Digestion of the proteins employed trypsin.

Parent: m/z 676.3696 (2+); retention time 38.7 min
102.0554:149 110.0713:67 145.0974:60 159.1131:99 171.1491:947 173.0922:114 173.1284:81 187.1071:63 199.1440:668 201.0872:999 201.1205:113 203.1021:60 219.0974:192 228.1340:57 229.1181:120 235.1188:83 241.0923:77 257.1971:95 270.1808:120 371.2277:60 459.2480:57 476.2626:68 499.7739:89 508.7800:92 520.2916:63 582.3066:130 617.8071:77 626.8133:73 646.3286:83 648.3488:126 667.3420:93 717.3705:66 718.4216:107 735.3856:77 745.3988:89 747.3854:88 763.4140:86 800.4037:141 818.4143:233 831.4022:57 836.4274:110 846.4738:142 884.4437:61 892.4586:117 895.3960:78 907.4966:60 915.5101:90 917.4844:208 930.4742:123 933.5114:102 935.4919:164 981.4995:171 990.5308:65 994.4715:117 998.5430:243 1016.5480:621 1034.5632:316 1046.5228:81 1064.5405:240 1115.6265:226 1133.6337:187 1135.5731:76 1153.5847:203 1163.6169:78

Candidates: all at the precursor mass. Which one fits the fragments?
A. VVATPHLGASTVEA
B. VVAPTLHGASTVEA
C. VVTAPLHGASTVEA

Choose A, VVATPHLGASTVEA.

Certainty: 0.90
Peak annotations: y2-18 = 201.0872, a2 = 171.1491, b2 = 199.1440, b11-18 = 1016.5480, b11 = 1034.5632, y11-18 = 1064.5405, b12-18 = 1115.6265, y12 = 1153.5847, y2 = 219.0974, b12 = 1133.6337, y10 = 981.4995, E immonium = 102.0554, b9 = 846.4738, b3 = 270.1808, internal VE = 229.1181, internal AT = 173.0922, b7 = 718.4216, b10 = 933.5114, b11-18(2+) = 508.7800, b10-18 = 915.5101, y8 = 747.3854, internal PH = 235.1188, y12-18 = 1135.5731, internal PHLGA = 476.2626, H immonium = 110.0713, y9 = 884.4437, internal AT-28 = 145.0974, b4 = 371.2277